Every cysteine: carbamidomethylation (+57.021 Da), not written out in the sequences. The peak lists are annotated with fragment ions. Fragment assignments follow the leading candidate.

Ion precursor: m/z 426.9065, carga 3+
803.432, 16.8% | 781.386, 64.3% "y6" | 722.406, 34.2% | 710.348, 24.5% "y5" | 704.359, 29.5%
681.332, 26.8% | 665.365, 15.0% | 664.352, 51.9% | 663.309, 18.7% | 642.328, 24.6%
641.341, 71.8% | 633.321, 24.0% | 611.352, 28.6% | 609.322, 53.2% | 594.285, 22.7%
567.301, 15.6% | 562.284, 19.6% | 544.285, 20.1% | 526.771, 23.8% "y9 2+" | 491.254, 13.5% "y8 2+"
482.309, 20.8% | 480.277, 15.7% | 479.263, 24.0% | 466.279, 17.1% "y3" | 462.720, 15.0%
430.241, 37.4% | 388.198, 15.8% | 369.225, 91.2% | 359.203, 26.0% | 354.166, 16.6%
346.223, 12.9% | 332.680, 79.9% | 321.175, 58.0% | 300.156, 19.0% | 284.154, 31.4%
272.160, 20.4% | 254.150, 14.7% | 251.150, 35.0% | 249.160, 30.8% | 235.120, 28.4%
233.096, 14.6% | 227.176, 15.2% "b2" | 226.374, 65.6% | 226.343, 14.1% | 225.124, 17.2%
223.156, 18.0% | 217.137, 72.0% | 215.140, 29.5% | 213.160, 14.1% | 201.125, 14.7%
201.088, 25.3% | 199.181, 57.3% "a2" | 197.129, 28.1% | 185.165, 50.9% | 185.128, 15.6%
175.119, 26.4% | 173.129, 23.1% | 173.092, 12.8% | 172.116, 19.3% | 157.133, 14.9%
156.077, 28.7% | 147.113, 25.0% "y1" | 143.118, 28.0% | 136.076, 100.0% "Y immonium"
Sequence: LLASIAEDYRK [0.99]
Mods: none | Molecular formula: C57H95N15O18 | Mass error: -0.2 ppm | Intensity explained: 18% | Backbone bonds with an ion: 6 of 10 | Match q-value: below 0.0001 | Protein's organism: Homo sapiens | Order not shown by the fragments: S4-I5, E7-D8, Y9-R10
Looks chimeric with: HLLDDSVMEPHAPSR [z=4] - y1 175.119 | b2 251.150 | y3 359.203 | y4 430.241 | b4 479.263 | y5 567.301 | b5 594.285 | y6 664.352

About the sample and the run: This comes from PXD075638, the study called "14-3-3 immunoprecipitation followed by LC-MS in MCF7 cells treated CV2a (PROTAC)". Sample source (organism): Homo sapiens. Sample details: strain: MCF7; material: cells; extract: pan-14-3-3 immunoprecipitation. Digestion: trypsin. MS/MS on Orbitrap Exploris 480, fragmentation by HCD.